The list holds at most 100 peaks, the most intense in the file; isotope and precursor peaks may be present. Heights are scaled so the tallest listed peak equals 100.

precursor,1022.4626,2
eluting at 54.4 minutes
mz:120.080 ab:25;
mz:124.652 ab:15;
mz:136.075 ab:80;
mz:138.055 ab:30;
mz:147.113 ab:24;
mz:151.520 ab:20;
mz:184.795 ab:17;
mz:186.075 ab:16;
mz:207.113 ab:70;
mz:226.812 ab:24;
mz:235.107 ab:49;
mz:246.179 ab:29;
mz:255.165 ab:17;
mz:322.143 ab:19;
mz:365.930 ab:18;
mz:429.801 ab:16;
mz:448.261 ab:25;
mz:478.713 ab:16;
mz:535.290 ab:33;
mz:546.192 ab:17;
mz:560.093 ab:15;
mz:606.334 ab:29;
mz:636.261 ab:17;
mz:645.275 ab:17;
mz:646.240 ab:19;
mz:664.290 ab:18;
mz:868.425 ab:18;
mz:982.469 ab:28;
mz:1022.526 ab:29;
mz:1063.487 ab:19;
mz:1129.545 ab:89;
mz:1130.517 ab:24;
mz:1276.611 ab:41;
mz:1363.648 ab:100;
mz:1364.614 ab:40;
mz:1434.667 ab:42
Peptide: AYSSNSASFFNDFASAMVK
Reliability: almost certain, 99%
Calculated monoisotopic mass: 2042.9044 Da
Mass error: +3.1 ppm
Explained intensity: 64%
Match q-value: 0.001
Source protein: Peroxidase (OLEA9_A024386, A0A8S0U4X4)
Residues: 315-333
Protein's organism: Olea europaea
Observed mass: 2042.911 Da
Peak identities:
y1+	147.113
y2+	246.179
y4+	448.261
y5+	535.290
y6+	606.334
y8+	868.425
y9+	982.469
y10+	1129.545
y11+	1276.611
y12+	1363.648
y13+	1434.667
b2+	235.107
b3+	322.143
a2+	207.113
immonium F	120.080
immonium Y	136.075

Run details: The specimen is from Olea europaea subsp. europaea. Conditioned medium centrifuged, filtered (0.45/0.22 µm), lyophilized, TCA/acetone precipitated (or loaded directly), S-Trap trypsin digestion, C18 StageTip cleanup; nanoLC on 50 cm C18, 90 min gradient, Orbitrap Exploris 240 positive DDA top20 HCD. Sample conditions: strain: cultivar Galega vulgar, embryogenic line; material: conditioned culture medium (secretome). The proteins underwent trypsin digestion. The experiment used Orbitrap Exploris 240 as its mass spectrometer.